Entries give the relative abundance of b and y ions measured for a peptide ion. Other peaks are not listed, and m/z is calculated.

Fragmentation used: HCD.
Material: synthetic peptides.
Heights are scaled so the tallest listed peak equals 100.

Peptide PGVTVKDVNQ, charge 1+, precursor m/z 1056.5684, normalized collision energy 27
254.150: 14 b3
355.198: 14 b4
454.266: 23 b5
582.361: 45 b6
603.310: 54 y5
697.388: 47 b7
702.378: 12 y6
796.456: 100 b8
803.426: 12 y7

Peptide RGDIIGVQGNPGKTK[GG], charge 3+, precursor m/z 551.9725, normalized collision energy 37
261.156: 8 y1
278.166: 3 b5 2+
306.677: 3 b6 2+
322.690: 17 y5 2+
329.157: 18 b3
356.211: 2 b7 2+
362.203: 19 y2
442.241: 27 b4
448.751: 3 b9 2+
490.298: 10 y3
547.320: 13 y4
555.325: 17 b5
612.346: 100 b6
644.373: 68 y5
711.415: 41 b7
758.416: 3 y6
815.437: 9 y7
839.473: 7 b8
896.495: 12 b9
1010.538: 9 b10

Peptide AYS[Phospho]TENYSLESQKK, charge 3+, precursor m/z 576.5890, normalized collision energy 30
147.113: 32 y1
235.108: 49 b2
275.208: 24 y2
366.716: 17 y6 2+
402.106: 24 b3
410.232: 17 y7 2+
490.298: 65 y4
548.785: 36 y9 2+
613.307: 36 y10 2+
619.341: 93 y5
663.830: 45 y11 2+
732.425: 77 y6
747.330: 49 y12 2+
819.457: 100 y7
982.520: 36 y8
1096.563: 35 y9

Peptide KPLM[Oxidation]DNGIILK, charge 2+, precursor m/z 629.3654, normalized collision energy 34
147.113: 100 y1
226.155: 23 b2
260.197: 79 y2
339.239: 10 b3
358.176: 10 b6 2+
373.281: 21 y3
565.318: 34 y10 2+
657.429: 18 y6
885.450: 72 b8
919.492: 23 y8
998.534: 54 b9
1032.576: 18 y9
1111.618: 16 b10
1129.629: 20 y10

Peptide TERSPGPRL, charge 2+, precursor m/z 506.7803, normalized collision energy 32
132.102: 12 y1
231.098: 40 b2
313.685: 8 y6 2+
314.656: 8 b6 2+
387.199: 42 b3
391.735: 99 y7 2+
441.233: 70 b8 2+
442.277: 11 y4
456.257: 15 y8 2+
474.231: 31 b4
539.330: 100 y5
626.362: 93 y6
628.305: 67 b6

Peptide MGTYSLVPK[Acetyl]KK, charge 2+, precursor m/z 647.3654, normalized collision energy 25
147.113: 6 y1
189.069: 6 b2
275.208: 5 y2
290.117: 19 b3
421.279: 3 y7 2+
445.313: 2 y3
453.180: 4 b4
502.811: 21 y8 2+
540.212: 4 b5
542.366: 100 y4
553.334: 28 y9 2+
581.845: 27 y10 2+
641.434: 39 y5
653.296: 10 b6
752.365: 13 b7
754.519: 26 y6
841.551: 55 y7
1004.614: 20 y8
1019.523: 2 b9
1147.618: 1 b10
1162.683: 7 y10

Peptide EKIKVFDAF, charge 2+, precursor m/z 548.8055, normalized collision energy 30
166.086: 100 y1
237.123: 31 y2
258.145: 5 b2
352.150: 3 y3
371.229: 10 b3
430.747: 3 b7 2+
466.266: 6 b8 2+
484.284: 9 y8 2+
499.219: 3 y4
499.324: 4 b4
598.287: 2 y5
598.392: 5 b5
726.382: 20 y6
745.461: 7 b6
839.466: 26 y7
860.488: 9 b7
931.525: 22 b8

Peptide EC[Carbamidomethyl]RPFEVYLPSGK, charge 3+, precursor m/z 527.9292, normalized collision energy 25
147.113: 2 y1
194.613: 5 y4 2+
204.134: 4 y2
251.155: 5 y5 2+
290.081: 1 b2
291.166: 4 y3
332.687: 8 y6 2+
345.655: 2 b5 2+
382.221: 9 y7 2+
388.219: 100 y4
410.176: 16 b6 2+
446.182: 2 b3
459.711: 14 b7 2+
501.303: 38 y5
541.242: 8 b8 2+
597.784: 2 b9 2+
646.854: 9 y11 2+
664.366: 77 y6
690.303: 4 b5
726.869: 6 y12 2+
763.435: 23 y7
819.345: 24 b6
892.477: 5 y8
918.414: 13 b7
1081.477: 7 b8

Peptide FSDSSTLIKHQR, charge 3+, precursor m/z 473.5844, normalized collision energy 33
175.119: 14 y1
220.622: 3 y3 2+
235.108: 14 b2
284.669: 3 y4 2+
303.178: 16 y2
341.211: 5 y5 2+
350.135: 2 b3
397.753: 8 y6 2+
440.236: 52 y3
448.277: 12 y7 2+
491.793: 19 y8 2+
535.309: 52 y9 2+
568.331: 63 y4
592.823: 60 y10 2+
636.339: 100 y11 2+
681.415: 49 y5
794.500: 22 y6
895.547: 12 y7
982.579: 7 y8
1069.611: 4 y9

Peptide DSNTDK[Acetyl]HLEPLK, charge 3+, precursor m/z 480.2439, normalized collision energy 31
147.113: 97 y1
203.066: 38 b2
260.197: 18 y2
357.250: 100 y3
368.721: 17 y6 2+
453.774: 47 y7 2+
486.292: 24 y4
511.287: 41 y8 2+
561.811: 61 y9 2+
599.376: 20 y5
618.833: 39 y10 2+
662.349: 15 y11 2+
736.435: 31 y6
906.541: 13 y7
1021.568: 7 y8